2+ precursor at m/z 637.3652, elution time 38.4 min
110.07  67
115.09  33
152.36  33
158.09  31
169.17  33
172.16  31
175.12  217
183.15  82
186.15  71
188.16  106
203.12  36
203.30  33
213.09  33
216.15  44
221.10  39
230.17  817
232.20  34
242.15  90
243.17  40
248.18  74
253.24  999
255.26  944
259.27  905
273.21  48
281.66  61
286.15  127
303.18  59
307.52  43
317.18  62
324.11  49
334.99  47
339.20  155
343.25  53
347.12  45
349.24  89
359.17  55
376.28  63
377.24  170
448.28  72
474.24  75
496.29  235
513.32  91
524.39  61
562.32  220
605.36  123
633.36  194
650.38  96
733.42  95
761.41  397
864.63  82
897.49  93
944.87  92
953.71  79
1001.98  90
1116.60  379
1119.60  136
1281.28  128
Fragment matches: 175.12 -> y1+; 303.18 -> y2+; 513.32 -> y4+; 897.49 -> y8+; 377.24 -> b1+; 448.28 -> b2+; 562.32 -> b3+; 633.36 -> b4+; 761.41 -> b5+; 158.09 -> y1-NH3+; 286.15 -> y2-NH3+; 496.29 -> y4-NH3+; 349.24 -> a1+; 605.36 -> a4+; 733.42 -> a5+; 339.20 -> int(QPL); 230.17 -> cleaved tag
First choice: (+229.16)-FANAQPLQR (99%)
Molecular formula: C54[13C]4H93N16[15N]O15 | Calculated monoisotopic mass: 1272.7142 Da | Precursor mass error: +1.3 ppm | Intensity explained: 37% | Bond coverage: 7 of 8 | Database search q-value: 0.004 | Specificity: one end was not made by the enzyme | Order not fixed by the main ion series: P6-L7

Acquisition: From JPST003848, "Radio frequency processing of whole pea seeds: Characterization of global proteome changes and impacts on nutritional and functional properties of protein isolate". The sample comes from Lathyrus oleraceus subsp. oleraceus. Recorded for this sample: material: seed protein isolate. The proteins had been digested by trypsin. The spectra were recorded on Q Exactive.